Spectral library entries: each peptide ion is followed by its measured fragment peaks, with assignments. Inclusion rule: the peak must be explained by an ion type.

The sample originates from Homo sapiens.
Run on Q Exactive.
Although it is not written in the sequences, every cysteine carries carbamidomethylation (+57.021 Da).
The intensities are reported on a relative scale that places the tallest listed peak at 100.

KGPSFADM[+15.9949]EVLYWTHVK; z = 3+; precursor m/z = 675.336
147.113	34 (y1+)
159.091	16 (immonium W)
201.122	10 (internal-EV-CO)
209.139	10 (internal-HV-CO)
229.117	8 (internal-EV)
237.133	12 (internal-HV)
239.112	9 (internal-TH)
246.180	13 (y2+)
263.069	10 (internal-DM[+15.9949])
338.182	11 (internal-THV)
383.237	28 (y3+)
417.220	9 (y6++)
425.191	9 (internal-WTH)
425.692	27 (b8++)
473.760	13 (y7++)
481.204	9 (b9-H2O++)
484.287	38 (y4+)
490.213	30 (b9++)
517.274	13 (b5+)
588.317	10 (b6+)
670.366	67 (y5+)
703.338	45 (b7+)
786.380	8 (b8-CH4SO+)
833.428	100 (y6+)
850.374	34 (b8+)
915.424	19 (b9-CH4SO+)
946.512	92 (y7+)
979.414	86 (b9+)
1014.485	11 (b10-CH4SO+)
1045.579	15 (y8+)
1078.485	33 (b10+)
1191.562	12 (b11+)
Estimated probability: 99%

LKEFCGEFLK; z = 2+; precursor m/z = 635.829
120.081	7 (immonium F)
129.102	100 (y1-H2O+)
130.086	9 (y1-NH3+)
147.112	18 (y1+)
159.076	2 (internal-GE-CO)
187.071	3 (internal-GE)
225.159	2 (b2-NH3+)
242.186	13 (b2+)
260.197	7 (y2+)
347.099	2 (internal-CGE)
353.218	2 (b3-H2O+)
371.229	8 (b3+)
390.234	3 (y3-NH3+)
407.264	6 (y3+)
494.169	2 (internal-EFCG)
570.773	2 (y9-NH3++)
579.286	19 (y9++)
593.327	5 (y5+)
753.356	6 (y6+)
900.424	13 (y7+)
993.449	2 (b8-H2O+)
1011.456	6 (b8+)
1029.469	31 (y8+)
1157.562	2 (y9+)
Estimated probability: 99%

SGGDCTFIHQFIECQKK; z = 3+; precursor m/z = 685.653
145.061	100 (b2+)
147.113	79 (y1+)
202.082	43 (b3+)
230.076	21 (internal-GGD)
275.208	35 (y2+)
299.098	23 (b4-H2O+)
317.109	32 (b4+)
532.268	20 (y8-NH3++)
563.297	29 (y4+)
609.307	48 (y9++)
692.338	56 (y5+)
739.385	26 (y11++)
739.884	28 (y11++ M+1)
789.908	49 (y12++)
790.409	70 (y12++ M+1)
805.415	27 (y6+)
861.414	34 (y13-NH3++)
869.927	47 (y13++)
870.417	63 (y13++ M+1)
927.430	29 (y14++)
952.493	38 (y7+)
955.951	27 (y15++)
956.453	41 (y15++ M+1)
1080.549	36 (y8+)
1217.606	29 (y9+)
Estimated probability: 99%